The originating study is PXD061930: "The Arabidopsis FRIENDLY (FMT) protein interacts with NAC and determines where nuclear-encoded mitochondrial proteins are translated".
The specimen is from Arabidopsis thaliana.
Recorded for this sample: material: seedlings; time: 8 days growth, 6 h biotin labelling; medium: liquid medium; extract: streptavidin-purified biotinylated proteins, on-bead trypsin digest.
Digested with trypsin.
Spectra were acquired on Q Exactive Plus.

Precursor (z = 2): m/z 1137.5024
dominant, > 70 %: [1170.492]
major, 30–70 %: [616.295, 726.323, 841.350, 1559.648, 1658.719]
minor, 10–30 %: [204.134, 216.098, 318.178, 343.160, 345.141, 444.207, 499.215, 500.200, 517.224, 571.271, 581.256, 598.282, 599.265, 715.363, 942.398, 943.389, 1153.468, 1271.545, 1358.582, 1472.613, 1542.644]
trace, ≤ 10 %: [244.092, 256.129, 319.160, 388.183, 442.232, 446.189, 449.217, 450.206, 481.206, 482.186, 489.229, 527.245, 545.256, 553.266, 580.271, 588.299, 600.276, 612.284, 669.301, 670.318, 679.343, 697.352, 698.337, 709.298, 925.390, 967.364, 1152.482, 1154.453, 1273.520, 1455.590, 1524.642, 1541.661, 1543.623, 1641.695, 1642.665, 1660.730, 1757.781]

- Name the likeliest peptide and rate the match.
  ATTNEVVSNSTPMTN[+0.9840]GGYMNGK, probability 99%

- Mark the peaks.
  1170.492 y11; 1559.648 y15; 726.323 y7; 841.350 y8; 1658.719 y16; 616.295 b6; 517.224 b5; 942.398 y9; 598.282 b6-18; 1358.582 y13; 1271.545 y12; 1472.613 y14; 343.160 NEV internal; 1153.468 y11-17; 318.178 y3; 345.141 TNE internal; 599.265 b6-17; 715.363 b7; 204.134 y2; 499.215 b5-18; 444.207 TNEV internal; 216.098 TN internal; 500.200 b5-17; 1152.482 y11-18; 1757.781 y17; 244.092 NE internal; 446.189 TTNE internal; 697.352 b7-18; 449.217 y4; 698.337 b7-17; 669.301 y6; 1641.695 y16-17; 256.129 b3-18; 1455.590 y14-17; 588.299 a6; 612.284 y5; 442.232 NEVV internal; 388.183 b4; 489.229 a5; 709.298 y7-17

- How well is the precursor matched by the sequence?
  Calculation gives m/z 1137.5043, hence an error of -1.7 ppm.

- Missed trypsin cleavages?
  Count: 0.

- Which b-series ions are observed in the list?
  b4, b5, b6 and b7.

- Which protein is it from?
  Biotin carboxyl carrier protein of acetyl-CoA carboxylase 2, chloroplastic (BCCP2, Q9LLC1), residues 54 to 75 (other genes whose proteins hold it: 1).